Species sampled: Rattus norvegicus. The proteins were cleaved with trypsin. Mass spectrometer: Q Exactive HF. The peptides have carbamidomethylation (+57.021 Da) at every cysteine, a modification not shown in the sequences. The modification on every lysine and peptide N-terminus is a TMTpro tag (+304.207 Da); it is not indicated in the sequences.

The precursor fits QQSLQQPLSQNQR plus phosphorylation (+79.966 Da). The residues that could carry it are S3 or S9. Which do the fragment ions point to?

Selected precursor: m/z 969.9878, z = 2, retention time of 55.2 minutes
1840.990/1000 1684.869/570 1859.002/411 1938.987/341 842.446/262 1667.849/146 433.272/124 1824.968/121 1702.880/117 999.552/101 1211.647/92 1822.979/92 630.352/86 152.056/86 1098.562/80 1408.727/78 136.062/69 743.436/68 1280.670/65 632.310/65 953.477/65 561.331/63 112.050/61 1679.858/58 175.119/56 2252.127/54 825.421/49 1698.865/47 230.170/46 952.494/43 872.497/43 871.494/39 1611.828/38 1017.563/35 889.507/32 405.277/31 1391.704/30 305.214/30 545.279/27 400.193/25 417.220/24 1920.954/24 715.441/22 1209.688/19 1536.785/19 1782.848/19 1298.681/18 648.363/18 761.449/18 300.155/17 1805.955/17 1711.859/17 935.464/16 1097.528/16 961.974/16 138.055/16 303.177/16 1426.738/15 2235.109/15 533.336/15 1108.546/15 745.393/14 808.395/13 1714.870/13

The modification is placed on S3, which gives QQS(ph)LQQPLSQNQR. y7 at 842.446, y9 at 1098.562 and y10 at 1211.647 can be explained by S3 but not by S9.

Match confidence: 99%
Annotation: 175.12 y1 | 303.18 y2 | 305.21 cleaved tag | 400.19 y3-NH3 | 405.28 a1 | 417.22 y3 | 433.27 b1 | 533.34 a2 | 545.28 y4 | 561.33 b2 | 630.35 b3-H3PO4 | 632.31 y5 | 743.44 b4-H3PO4 | 745.39 y6 | 825.42 y7-NH3 | 842.45 y7 | 871.49 b5-H3PO4 | 872.50 b5-H3PO4 M+1 | 952.49 y8-H2O | 953.48 y8-NH3 | 999.55 b6-H3PO4 | 1097.53 b6 | 1098.56 y9 | 1209.69 b8-H3PO4 | 1211.65 y10 | 1280.67 y11-H3PO4 | 1408.73 y12-H3PO4